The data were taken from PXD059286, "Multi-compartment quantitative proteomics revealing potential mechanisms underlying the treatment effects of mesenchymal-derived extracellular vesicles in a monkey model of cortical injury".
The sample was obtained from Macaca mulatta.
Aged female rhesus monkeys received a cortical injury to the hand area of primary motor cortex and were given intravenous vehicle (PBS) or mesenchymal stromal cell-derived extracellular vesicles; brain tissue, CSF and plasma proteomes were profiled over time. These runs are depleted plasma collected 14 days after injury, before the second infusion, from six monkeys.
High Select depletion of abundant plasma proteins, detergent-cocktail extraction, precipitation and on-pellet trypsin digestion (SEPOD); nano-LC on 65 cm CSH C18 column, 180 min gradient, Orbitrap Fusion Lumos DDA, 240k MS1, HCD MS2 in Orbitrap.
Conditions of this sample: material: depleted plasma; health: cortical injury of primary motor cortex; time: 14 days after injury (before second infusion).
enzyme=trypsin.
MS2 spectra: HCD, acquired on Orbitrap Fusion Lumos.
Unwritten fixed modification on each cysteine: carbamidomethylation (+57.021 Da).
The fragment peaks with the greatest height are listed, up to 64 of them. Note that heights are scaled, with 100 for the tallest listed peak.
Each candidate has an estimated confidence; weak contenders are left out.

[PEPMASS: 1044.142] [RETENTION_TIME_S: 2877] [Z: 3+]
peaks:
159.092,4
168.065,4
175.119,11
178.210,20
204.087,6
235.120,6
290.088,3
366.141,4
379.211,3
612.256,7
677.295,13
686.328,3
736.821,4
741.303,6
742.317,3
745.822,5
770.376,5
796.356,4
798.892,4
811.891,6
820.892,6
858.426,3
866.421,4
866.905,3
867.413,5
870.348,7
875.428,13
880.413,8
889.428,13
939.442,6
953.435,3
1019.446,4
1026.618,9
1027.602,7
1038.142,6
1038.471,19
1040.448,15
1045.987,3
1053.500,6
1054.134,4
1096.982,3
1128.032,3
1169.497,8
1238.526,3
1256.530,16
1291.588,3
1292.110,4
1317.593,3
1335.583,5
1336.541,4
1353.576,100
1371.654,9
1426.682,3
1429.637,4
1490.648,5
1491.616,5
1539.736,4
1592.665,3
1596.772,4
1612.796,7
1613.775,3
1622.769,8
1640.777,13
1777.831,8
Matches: {"WSSTSPHRPTFSPATHPSEGLEENYCR": "99%"}
PTMs: only the fixed ones | Elemental formula: C135H196N40O45S | Calculated monoisotopic mass: 3129.3999 Da | Explained intensity: 71% | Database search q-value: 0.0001 | Organism: Macaca mulatta | Neutral mass: 3129.404 Da | Order not shown by the fragments: W1-S5, P6-R8, P9-S12, P13-A14, G20-L21, N24-C26
Peak assignments: y1 = 175.119 | y4 = 612.256 | y5 = 741.303 | y6 = 870.348 | y8 = 1040.448 | y9 = 1169.497 | y10 = 1256.530 | y11 = 1353.576 | y11²⁺ = 677.295 | y12 = 1490.648 | y12²⁺ = 745.822 | y13²⁺ = 796.356 | y22²⁺ = 1291.588 | b8 = 939.442 | b12 = 1371.654 | b12²⁺ = 686.328 | b14 = 1539.736 | b14²⁺ = 770.376 | b15 = 1640.777 | b15²⁺ = 820.892 | b16 = 1777.831 | b16²⁺ = 889.428 | b19²⁺ = 1045.987 | y10-H2O = 1238.526 | y11-H2O = 1335.583 | y11-NH3 = 1336.541 | y12-H2O²⁺ = 736.821 | b15-H2O = 1622.769 | b15-H2O²⁺ = 811.891 | b16-H2O²⁺ = 880.413 | a15 = 1612.796 | precursor-H2O³⁺ = 1038.142 | precursor-NH3³⁺ = 1038.471 | int. PH = 235.120 | Imm-W = 159.092